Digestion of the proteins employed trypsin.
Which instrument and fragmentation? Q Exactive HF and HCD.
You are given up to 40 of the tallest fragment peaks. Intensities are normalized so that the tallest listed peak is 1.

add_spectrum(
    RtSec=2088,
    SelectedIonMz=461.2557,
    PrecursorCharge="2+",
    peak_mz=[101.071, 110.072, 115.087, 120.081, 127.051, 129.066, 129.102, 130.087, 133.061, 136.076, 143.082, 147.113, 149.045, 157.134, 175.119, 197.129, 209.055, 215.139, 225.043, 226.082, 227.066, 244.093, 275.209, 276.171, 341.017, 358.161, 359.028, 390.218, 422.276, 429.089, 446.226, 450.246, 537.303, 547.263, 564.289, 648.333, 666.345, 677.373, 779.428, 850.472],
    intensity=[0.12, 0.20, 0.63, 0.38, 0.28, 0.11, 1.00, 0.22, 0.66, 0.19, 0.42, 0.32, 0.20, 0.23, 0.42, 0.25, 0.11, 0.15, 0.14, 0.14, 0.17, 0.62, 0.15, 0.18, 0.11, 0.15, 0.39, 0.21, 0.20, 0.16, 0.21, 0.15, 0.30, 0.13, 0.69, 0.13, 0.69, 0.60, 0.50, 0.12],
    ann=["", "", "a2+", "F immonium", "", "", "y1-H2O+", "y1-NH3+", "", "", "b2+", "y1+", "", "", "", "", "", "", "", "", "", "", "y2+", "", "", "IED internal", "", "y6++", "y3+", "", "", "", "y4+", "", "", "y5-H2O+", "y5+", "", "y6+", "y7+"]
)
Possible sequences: {"AAIEDFKK": "99%"}
Mods: none | Calculated mass: 920.4967 Da | Precursor mass error: +0.1 ppm | Matched intensity: 45% | Precursor neutral mass: 920.497 Da